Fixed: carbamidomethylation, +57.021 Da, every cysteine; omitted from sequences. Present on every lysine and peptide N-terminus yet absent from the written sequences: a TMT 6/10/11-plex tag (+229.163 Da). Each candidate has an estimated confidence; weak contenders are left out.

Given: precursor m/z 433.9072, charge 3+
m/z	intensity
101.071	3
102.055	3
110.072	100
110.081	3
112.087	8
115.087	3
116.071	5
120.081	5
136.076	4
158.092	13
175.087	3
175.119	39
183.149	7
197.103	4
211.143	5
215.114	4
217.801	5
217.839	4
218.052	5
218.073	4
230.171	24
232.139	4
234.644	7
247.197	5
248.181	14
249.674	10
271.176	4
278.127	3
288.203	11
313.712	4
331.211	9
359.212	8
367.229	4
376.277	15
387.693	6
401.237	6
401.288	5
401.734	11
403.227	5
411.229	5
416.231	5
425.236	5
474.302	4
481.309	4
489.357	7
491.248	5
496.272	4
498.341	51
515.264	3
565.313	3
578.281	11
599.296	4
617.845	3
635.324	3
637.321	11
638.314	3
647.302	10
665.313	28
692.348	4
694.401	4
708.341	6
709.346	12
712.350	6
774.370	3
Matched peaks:
y1 +R: 175.119
y2 +I: 288.203
y3 +I: 401.288
y4 +P: 498.341
y4^2: 249.674
b2 +CT: 491.248
b3 +S: 578.281
b4 +S: 665.313
y1-17: 158.092
y2-17: 271.176
y4-17: 481.309
b4-18: 647.302
a4: 637.321
int(PI-28): 183.149
int(PI): 211.143
immonium H: 110.072
immonium R-17: 112.087
intact tag: 230.171
Match: CTSSHPIIR 99%
PTMs: only the fixed ones
Error: +2.3 ppm
Share of listed intensity explained: 59%
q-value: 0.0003

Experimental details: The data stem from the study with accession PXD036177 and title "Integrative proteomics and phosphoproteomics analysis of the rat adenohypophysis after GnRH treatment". Material from Rattus norvegicus was analysed. Sample details: material: adenohypophysis; multiplexed conditions: negative control and GnRH (gonadorelin) treated. enzyme=trypsin. Spectra were acquired by HCD fragmentation; the instrument was Q Exactive HF.